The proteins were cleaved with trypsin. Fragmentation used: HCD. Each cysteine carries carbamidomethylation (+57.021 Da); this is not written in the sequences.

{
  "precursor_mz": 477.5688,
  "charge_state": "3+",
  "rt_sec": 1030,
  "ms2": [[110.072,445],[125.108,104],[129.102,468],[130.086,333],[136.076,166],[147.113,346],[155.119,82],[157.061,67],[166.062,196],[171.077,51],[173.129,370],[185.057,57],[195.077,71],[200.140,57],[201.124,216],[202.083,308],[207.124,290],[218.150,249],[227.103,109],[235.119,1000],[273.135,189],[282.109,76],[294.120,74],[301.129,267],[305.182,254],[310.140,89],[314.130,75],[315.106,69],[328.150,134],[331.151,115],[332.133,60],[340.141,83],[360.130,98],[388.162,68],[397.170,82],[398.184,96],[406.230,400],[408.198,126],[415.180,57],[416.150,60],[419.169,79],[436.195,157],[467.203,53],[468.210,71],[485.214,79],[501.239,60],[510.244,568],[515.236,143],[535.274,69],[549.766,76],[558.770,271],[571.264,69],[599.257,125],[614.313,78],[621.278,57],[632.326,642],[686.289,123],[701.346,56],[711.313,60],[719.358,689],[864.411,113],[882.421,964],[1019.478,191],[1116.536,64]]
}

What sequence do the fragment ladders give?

Neutral precursor mass: 1429.685 Da, from m/z 477.5688 at charge 3+.

y-ion ladder, read starting at the C-terminus, from H2O plus a proton (19.018):
y1 147.113: +128.095 = K
y2 218.150: +71.037 = A
y3 305.182: +87.032 = S
y4 406.230: +101.048 = T
y5 535.274: +129.044 = E
y6 632.326: +97.052 = P
y7 719.358: +87.032 = S
y8 882.421: +163.063 = Y
y9 1019.478: +137.057 = H
y10 1116.536: +97.058 = P
From the last y ion up to MH+: 314.16 = a gap that fits K + W, or Q + W (order open)

That gives <314.16>PHYSPETSAK; these steps do not settle the rest.

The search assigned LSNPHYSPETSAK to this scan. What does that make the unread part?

314.16 = LSN (calculated 314.159)
The whole peptide comes to 1429.684 Da, against 1429.685 measured.

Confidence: 99%
What each peak is:
y1	147.113
y2	218.150
y3	305.182
y4	406.230
y5	535.274
y6	632.326
y7	719.358
y8	882.421
y9	1019.478
y9++	510.244
y10	1116.536
y10++	558.770
b2	201.124
y1-H2O	129.102
y1-NH3	130.086
y2-H2O	200.140
y6-H2O	614.313
y7-H2O	701.346
y8-H2O	864.411
y9-H2O++	501.239
y10-H2O++	549.766
a2	173.129
SN internal	202.083
PH-CO internal	207.124
PE internal	227.103
PH internal	235.119
HY-CO internal	273.135
HY internal	301.129
PET-H2O internal	310.140
PET internal	328.150
HYS internal	388.162
PHY internal	398.184
SPET internal	415.180
SNPH internal	436.195
PHYS internal	485.214
PHYSPE internal	711.313
imm(H)	110.072
imm(Y)	136.076